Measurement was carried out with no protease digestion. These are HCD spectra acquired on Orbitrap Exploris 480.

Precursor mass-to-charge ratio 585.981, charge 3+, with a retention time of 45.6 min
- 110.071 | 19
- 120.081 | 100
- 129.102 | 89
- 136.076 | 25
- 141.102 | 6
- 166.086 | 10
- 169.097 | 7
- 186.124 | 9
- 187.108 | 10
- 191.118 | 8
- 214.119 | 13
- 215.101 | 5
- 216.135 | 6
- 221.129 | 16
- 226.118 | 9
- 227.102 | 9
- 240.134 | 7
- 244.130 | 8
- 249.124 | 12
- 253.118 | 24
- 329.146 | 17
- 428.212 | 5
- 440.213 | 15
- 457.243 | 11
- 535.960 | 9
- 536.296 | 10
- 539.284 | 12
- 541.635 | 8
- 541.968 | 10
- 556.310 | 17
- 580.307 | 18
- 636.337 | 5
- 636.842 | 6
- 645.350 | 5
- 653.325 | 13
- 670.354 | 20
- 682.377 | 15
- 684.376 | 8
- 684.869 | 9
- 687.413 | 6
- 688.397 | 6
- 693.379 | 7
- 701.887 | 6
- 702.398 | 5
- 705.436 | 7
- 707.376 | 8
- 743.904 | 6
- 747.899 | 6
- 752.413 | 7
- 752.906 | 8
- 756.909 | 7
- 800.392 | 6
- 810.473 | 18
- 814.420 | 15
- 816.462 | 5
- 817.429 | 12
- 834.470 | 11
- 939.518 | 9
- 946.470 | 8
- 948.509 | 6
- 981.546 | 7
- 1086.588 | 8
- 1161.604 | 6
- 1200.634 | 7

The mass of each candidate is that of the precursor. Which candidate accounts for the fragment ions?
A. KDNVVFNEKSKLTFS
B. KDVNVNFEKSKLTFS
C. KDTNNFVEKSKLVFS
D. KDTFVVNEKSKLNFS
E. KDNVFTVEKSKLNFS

Pick B, KDVNVNFEKSKLTFS. Matched b and y ions stand at 16 for A, 19 for B, 5 for C, 5 for D and 6 for E.

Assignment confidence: firm, 99%
Peaks accounted for: 120.081 = F immonium | 253.118 = y2+ | 670.354 = b6+ | 810.473 = y7+ | 580.307 = precursor-NH3+++ | 556.310 = b5+ | 329.146 = int DVN | 221.129 = int TF-CO | 814.420 = y14++ | 440.213 = b4-NH3+ | 682.377 = y6+ | 214.119 = int VN | 653.325 = b6-NH3+ | 817.429 = b7+ | 249.124 = int TF | 539.284 = b5-NH3+ | 457.243 = b4+ | 187.108 = int DV-CO | 186.124 = int VN-CO | 227.102 = b2-NH3+ | 226.118 = b2-H2O+ | 939.518 = y8+ | 244.130 = b2+ | 946.470 = b8+ | 707.376 = y12++ | 1086.588 = y9+ | 756.909 = y13++ | 752.413 = b13++ | 1200.634 = y10+ | 693.379 = b12-NH3++ | 216.135 = a2+ | 636.842 = b11-NH3++ | 743.904 = b13-NH3++ | 1161.604 = b10+ | 747.899 = y13-H2O++ | 701.887 = b12++ | 800.392 = b7-NH3+ | 215.101 = int DV | 636.337 = b11-H2O++ | 428.212 = int DVNV | 645.350 = b11++